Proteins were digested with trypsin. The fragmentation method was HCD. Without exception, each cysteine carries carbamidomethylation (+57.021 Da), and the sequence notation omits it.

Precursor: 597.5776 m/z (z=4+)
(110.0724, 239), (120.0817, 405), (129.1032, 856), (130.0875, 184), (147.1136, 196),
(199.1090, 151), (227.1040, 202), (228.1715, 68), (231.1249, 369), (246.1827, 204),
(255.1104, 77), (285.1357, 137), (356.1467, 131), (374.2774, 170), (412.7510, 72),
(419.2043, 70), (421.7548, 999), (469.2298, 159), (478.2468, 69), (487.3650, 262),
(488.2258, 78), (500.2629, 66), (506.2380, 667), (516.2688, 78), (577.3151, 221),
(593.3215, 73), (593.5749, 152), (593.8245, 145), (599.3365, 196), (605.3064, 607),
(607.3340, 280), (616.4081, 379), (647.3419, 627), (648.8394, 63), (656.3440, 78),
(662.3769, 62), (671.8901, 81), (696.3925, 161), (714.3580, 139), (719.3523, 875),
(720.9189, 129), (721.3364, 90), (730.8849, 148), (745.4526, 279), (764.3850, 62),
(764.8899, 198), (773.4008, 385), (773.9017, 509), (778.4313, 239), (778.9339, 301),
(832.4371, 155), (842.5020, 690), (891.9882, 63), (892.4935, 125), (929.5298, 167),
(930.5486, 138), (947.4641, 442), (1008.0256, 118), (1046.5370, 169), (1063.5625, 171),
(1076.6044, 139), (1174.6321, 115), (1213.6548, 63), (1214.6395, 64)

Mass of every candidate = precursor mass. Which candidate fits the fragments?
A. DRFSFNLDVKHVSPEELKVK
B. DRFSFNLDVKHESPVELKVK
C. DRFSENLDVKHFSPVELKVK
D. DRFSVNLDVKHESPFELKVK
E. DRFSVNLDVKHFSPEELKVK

DRFSVNLDVKHFSPEELKVK, listed as E. b and y ion matches: 12 for A, 7 for B, 7 for C, 21 for D and 25 for E.

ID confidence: 99%
Marked peaks:
m/z 110.0724: immonium H
m/z 120.0817: immonium F
m/z 129.1032: y1-H2O
m/z 130.0875: y1-NH3
m/z 147.1136: y1
m/z 199.1090: int. PE-CO
m/z 227.1040: int. PE
m/z 228.1715: y2-H2O
m/z 246.1827: y2
m/z 255.1104: b2-NH3
m/z 285.1357: int. HF
m/z 356.1467: int. PEE
m/z 374.2774: y3
m/z 412.7510: y7-H2O^2
m/z 419.2043: b3
m/z 421.7548: y7^2
m/z 469.2298: int. PEEL
m/z 478.2468: a4
m/z 487.3650: y4
m/z 488.2258: b4-H2O
m/z 500.2629: int. KHFS
m/z 506.2380: b4
m/z 577.3151: a5
m/z 593.3215: p-NH3^4
m/z 593.5749: p-NH3^4 13C
m/z 593.8245: p-NH3^4 13C2
m/z 605.3064: b5
m/z 607.3340: y10^2
m/z 616.4081: y5
m/z 647.3419: b11-H2O^2
m/z 656.3440: b11^2
m/z 662.3769: y11-H2O^2
m/z 696.3925: int. PEELKV
m/z 719.3523: b6
m/z 720.9189: y12^2
m/z 745.4526: y6
m/z 764.3850: b13-H2O^2
m/z 764.8899: b13-NH3^2
m/z 773.4008: b13^2
m/z 773.9017: b13^2 13C
m/z 778.4313: y13^2
m/z 778.9339: y13^2 13C
m/z 832.4371: b7
m/z 842.5020: y7
m/z 891.9882: y15^2
m/z 892.4935: y15^2 13C
m/z 929.5298: y8
m/z 947.4641: b8
m/z 1046.5370: b9
m/z 1076.6044: y9
m/z 1174.6321: b10
m/z 1213.6548: y10